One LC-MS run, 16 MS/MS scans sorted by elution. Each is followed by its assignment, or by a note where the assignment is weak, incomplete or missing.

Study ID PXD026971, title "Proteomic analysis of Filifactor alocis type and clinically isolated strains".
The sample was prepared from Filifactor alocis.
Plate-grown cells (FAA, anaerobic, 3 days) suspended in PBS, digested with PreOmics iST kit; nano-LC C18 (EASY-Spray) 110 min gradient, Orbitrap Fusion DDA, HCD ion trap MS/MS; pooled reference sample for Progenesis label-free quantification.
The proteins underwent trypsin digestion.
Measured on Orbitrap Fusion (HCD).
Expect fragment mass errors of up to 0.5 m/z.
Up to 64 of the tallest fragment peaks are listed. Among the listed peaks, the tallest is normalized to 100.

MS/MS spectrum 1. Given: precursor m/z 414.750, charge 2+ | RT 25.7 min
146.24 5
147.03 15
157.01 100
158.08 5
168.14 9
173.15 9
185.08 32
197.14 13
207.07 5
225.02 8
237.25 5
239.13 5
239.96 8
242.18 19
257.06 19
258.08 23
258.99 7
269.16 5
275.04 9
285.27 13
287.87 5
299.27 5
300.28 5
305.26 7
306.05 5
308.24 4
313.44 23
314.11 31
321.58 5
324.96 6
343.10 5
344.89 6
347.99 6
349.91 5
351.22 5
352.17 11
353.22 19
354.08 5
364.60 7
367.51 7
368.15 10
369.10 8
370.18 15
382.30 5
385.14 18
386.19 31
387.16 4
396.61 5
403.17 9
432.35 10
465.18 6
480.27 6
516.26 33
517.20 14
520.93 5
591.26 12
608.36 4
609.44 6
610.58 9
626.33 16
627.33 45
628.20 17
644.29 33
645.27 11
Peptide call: ALQLQQK 0.85
Ions assigned: y(1) = 147.03; a(2) = 157.01; b(2) = 185.08; y(2)-H2O = 257.06; y(2)-NH3 = 258.08; y(2) = 275.04; y(3)-H2O = 385.14; y(3)-NH3 = 386.19; y(3)-NH3 isotope = 387.16; y(3) = 403.17; y(4) = 516.26; y(4) isotope = 517.20; y(5)-NH3 = 627.33; y(5)-NH3 isotope = 628.20; y(5) = 644.29; y(5) isotope = 645.27

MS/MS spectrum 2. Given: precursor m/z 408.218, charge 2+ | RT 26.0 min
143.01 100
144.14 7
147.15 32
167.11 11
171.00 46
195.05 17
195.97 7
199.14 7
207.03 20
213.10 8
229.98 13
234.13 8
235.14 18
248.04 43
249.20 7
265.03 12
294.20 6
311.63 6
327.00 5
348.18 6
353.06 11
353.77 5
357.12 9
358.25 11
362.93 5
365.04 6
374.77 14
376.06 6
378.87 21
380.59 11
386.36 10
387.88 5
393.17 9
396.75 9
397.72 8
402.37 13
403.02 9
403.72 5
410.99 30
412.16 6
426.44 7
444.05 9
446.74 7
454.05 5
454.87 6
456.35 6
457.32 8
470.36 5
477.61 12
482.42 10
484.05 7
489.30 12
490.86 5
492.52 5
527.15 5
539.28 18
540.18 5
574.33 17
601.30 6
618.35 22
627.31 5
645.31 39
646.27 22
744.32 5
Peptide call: AVAYYTK 0.98
Ions assigned: a(2) = 143.01; y(1) = 147.15; b(2) = 171.00; y(2) = 248.04; y(3)-H2O = 393.17; y(3) = 410.99; y(3) isotope = 412.16; y(4) = 574.33; y(5)-H2O = 627.31; y(5) = 645.31; y(5) isotope = 646.27; y(6) = 744.32

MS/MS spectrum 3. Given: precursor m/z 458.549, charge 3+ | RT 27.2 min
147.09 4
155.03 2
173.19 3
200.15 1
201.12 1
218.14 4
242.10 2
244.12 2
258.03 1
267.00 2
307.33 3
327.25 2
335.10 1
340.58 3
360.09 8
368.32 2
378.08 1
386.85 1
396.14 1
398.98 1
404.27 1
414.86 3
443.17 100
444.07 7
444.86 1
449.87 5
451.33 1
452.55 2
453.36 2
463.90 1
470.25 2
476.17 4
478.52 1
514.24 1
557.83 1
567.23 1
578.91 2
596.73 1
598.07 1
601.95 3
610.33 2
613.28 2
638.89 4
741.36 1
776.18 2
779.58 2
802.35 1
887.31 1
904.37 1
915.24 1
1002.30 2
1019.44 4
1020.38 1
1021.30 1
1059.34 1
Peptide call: unassigned

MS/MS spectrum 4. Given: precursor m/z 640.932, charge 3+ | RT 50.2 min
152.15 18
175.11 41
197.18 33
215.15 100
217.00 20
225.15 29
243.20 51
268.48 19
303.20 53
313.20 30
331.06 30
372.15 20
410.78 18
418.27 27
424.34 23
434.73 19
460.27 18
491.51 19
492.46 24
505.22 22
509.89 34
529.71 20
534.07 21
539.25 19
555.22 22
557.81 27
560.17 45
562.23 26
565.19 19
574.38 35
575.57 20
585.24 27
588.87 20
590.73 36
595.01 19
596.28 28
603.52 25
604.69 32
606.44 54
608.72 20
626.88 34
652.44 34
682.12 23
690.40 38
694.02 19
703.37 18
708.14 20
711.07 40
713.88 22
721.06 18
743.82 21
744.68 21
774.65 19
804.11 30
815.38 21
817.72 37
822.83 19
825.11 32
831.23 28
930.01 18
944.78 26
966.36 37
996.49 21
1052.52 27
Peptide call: unknown

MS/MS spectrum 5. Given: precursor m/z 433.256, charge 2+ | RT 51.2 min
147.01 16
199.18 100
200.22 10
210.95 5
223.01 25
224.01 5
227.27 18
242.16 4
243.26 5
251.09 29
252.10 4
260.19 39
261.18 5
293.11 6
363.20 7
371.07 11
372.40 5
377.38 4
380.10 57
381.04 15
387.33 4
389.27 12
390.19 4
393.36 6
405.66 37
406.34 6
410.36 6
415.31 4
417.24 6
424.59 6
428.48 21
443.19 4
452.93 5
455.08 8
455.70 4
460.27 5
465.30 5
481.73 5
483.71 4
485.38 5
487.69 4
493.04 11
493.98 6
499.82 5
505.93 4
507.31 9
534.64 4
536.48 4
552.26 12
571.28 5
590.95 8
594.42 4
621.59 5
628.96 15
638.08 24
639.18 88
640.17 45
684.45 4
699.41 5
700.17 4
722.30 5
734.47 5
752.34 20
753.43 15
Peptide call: LISYELK 0.98
Ions assigned: y(1) = 147.01; a(2) = 199.18; b(2) = 227.27; y(2)-H2O = 242.16; y(2) = 260.19; y(3) = 389.27; y(3) isotope = 390.19; y(4) = 552.26; y(5) = 639.18; y(5) isotope = 640.17; y(6) = 752.34

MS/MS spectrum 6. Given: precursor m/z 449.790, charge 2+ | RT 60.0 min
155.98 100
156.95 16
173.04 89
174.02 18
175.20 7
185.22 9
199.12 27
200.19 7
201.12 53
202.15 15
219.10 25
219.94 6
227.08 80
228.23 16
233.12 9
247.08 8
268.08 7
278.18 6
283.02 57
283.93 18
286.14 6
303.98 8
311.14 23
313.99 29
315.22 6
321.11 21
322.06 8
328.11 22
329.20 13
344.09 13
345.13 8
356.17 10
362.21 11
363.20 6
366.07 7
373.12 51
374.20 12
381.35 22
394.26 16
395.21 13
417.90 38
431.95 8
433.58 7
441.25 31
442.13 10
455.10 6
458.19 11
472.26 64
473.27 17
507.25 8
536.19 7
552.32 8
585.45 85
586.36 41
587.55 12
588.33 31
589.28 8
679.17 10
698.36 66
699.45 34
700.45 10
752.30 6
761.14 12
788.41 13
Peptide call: SLIIVPTR 0.75
Ions assigned: a(2) = 173.04; b(2) = 201.12; a(3) = 286.14; y(3)-NH3 = 356.17; y(3) = 373.12; y(3) isotope = 374.20; y(4) = 472.26; y(4) isotope = 473.27; y(5) = 585.45; y(5) isotope = 586.36; y(6) = 698.36; y(6) isotope = 699.45

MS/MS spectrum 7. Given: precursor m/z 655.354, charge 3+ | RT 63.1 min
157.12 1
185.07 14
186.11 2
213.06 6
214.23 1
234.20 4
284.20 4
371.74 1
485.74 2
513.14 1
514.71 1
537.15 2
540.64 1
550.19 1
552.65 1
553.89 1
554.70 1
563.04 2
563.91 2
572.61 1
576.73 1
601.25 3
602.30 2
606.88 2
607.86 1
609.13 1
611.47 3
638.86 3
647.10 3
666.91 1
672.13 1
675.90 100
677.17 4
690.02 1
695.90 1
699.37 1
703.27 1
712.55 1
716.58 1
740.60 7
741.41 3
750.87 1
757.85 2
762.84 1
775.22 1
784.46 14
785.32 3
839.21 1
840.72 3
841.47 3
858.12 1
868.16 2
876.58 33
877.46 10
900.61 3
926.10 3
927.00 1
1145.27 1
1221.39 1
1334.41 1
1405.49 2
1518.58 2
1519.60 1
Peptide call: not identified

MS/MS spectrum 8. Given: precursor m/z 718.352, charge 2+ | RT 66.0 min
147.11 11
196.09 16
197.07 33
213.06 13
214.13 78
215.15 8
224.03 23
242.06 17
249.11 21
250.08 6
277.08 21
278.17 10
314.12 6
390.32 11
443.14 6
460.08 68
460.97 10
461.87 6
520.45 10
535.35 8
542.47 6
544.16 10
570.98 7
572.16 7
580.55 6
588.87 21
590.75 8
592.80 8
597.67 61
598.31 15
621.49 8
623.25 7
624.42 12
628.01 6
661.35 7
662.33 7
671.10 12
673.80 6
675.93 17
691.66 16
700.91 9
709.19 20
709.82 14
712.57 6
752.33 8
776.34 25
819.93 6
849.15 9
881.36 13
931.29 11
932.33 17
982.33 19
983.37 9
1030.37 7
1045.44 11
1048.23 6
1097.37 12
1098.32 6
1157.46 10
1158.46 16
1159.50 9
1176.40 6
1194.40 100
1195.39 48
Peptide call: QLPDTEEFESIK 0.98
Ions assigned: y(1) = 147.11; a(2) = 214.13; b(2)-H2O = 224.03; b(2) = 242.06; y(10)++ = 597.67; y(5) = 623.25; parent-H2O++ = 709.19; y(6) = 752.33; y(7) = 881.36; a(8) = 932.33; y(8) = 982.33; y(8) isotope = 983.37; y(9) = 1097.37; y(9) isotope = 1098.32; b(10)-H2O = 1158.46; b(10)-H2O isotope = 1159.50; y(10) = 1194.40; y(10) isotope = 1195.39

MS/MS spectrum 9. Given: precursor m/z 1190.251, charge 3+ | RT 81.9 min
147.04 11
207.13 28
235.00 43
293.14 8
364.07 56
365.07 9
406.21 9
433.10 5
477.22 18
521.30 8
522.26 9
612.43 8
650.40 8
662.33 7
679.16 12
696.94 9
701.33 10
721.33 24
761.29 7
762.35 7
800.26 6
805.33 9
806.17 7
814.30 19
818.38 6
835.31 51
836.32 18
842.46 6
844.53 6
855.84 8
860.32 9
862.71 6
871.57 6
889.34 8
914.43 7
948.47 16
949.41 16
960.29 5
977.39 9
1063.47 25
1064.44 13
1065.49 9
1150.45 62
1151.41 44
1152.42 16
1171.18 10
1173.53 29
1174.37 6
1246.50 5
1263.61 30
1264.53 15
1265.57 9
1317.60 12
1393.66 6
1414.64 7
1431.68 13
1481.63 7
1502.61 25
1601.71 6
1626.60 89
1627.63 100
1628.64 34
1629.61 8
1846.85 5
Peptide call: no confident match

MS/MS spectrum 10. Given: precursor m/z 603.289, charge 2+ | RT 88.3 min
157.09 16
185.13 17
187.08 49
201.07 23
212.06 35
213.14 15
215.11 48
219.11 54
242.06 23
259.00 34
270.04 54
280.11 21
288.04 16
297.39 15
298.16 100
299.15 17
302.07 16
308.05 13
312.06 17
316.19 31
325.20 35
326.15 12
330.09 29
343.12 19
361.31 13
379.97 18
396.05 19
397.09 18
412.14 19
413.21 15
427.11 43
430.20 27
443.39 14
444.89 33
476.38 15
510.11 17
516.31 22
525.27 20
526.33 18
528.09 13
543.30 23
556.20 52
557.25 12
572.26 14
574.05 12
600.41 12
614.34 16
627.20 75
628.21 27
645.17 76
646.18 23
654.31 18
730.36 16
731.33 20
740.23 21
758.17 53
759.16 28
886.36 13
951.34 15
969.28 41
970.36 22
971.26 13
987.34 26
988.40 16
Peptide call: EWEEALQTLS 0.98
Ions assigned: y(2)-H2O = 201.07; y(2) = 219.11; a(2) = 288.04; b(2)-H2O = 298.16; y(3)-H2O = 302.07; b(2) = 316.19; b(3)-H2O = 427.11; y(4)-H2O = 430.20; b(3) = 444.89; b(4)-H2O = 556.20; b(4)-H2O isotope = 557.25; b(4) = 574.05; b(5)-H2O = 627.20; b(5)-H2O isotope = 628.21; b(5) = 645.17; b(5) isotope = 646.18; b(6)-H2O = 740.23; b(6) = 758.17; b(6) isotope = 759.16; b(7) = 886.36; b(8)-H2O = 969.28; b(8) = 987.34; b(8) isotope = 988.40

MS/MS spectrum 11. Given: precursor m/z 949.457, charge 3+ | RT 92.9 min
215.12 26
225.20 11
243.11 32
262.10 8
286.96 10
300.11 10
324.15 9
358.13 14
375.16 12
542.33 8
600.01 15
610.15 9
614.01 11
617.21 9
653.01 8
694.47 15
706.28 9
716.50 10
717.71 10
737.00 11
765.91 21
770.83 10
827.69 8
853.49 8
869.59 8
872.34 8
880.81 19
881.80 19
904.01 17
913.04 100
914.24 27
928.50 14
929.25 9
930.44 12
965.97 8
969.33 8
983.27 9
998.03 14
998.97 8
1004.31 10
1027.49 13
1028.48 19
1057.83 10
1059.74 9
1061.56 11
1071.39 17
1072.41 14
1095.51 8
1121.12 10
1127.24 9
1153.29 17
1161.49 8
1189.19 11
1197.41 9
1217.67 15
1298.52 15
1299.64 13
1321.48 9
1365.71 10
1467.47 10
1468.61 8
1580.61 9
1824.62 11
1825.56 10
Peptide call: EIVAEYFGLPM(+15.99)IYDEGSYQHLVEK 0.99
Ions assigned: a(2) = 215.12; b(2) = 243.11; b(3)-H2O = 324.15; y(3)-NH3 = 358.13; y(3) = 375.16; b(5) = 542.33; y(11)++ = 653.01; y(15)-H2O++ = 904.01; y(15)++ = 913.04; b(17)++ = 965.97; y(16)++ = 969.33; y(17)++ = 998.03; b(9)-H2O = 1004.31; y(18)++ = 1071.39; y(19)++ = 1153.29; y(20)++ = 1217.67; y(12) = 1467.47; y(12) isotope = 1468.61; y(13) = 1580.61; y(15) = 1824.62; y(15) isotope = 1825.56

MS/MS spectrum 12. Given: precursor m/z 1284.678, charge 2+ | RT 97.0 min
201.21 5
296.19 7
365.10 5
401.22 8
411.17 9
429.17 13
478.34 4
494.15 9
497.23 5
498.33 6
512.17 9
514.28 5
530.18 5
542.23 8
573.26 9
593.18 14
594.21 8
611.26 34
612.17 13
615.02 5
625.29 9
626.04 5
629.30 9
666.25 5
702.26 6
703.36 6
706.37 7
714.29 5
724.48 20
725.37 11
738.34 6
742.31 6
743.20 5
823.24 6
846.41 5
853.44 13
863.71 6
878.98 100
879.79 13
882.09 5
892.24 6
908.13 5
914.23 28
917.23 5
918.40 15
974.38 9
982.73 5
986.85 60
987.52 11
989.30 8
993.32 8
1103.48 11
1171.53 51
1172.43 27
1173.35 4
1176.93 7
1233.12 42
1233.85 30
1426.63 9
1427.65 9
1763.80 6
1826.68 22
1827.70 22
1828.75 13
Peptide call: not identified

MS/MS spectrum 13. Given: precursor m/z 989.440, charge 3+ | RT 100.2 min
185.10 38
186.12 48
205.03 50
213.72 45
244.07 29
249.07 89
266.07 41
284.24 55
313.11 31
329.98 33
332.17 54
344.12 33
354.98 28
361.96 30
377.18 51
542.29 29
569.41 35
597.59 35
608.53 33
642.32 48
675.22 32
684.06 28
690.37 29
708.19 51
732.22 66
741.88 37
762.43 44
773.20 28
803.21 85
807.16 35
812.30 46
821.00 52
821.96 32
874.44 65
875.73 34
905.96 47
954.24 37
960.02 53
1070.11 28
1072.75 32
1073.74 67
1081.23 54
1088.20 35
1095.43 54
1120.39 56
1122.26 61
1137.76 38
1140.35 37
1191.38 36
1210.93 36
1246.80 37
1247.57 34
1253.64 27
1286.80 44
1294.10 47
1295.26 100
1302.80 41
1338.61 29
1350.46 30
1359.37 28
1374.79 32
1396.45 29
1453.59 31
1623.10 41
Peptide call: unknown

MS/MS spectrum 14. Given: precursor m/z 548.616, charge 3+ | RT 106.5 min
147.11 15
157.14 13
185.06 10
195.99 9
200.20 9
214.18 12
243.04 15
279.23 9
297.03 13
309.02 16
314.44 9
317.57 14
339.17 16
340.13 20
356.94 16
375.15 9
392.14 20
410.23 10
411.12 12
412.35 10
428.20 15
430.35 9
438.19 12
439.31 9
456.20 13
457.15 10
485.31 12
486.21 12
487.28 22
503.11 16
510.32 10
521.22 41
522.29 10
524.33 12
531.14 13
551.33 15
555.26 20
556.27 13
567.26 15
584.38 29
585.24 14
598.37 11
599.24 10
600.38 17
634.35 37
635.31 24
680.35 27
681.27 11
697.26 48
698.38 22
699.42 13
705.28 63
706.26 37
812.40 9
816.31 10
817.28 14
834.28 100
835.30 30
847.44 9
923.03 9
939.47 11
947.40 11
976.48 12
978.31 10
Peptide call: unidentified

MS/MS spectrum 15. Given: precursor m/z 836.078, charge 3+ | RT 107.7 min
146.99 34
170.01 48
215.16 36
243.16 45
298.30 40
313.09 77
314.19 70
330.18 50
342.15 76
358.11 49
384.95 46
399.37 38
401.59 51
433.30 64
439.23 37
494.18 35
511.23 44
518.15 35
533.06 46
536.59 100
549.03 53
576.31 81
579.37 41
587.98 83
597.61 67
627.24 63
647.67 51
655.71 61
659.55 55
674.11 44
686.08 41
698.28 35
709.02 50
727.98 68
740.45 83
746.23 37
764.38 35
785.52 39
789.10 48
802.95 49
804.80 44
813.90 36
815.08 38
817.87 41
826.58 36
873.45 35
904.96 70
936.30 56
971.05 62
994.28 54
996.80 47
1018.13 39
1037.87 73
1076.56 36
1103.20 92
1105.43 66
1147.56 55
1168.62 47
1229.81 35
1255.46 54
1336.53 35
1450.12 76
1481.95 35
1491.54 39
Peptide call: none found

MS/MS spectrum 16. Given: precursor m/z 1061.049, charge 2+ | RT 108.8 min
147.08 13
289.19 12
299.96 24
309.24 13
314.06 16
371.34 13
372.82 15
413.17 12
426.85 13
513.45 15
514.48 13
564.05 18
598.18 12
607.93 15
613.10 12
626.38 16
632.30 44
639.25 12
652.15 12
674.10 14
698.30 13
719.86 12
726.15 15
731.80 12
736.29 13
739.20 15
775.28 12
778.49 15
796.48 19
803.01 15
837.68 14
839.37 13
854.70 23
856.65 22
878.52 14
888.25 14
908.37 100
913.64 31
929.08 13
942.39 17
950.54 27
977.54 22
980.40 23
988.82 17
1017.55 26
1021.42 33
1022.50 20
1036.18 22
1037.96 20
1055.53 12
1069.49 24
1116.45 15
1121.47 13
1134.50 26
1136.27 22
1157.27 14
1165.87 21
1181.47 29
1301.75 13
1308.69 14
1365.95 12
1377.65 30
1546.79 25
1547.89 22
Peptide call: DSATAEGILEILPDGFGFLR 0.65
Ions assigned: y(11)++ or b(7) = 632.30; y(5) = 639.25; y(8) = 908.37; y(9) = 1021.42; y(9) isotope = 1022.50; y(10) = 1134.50; y(14) = 1546.79; y(14) isotope = 1547.89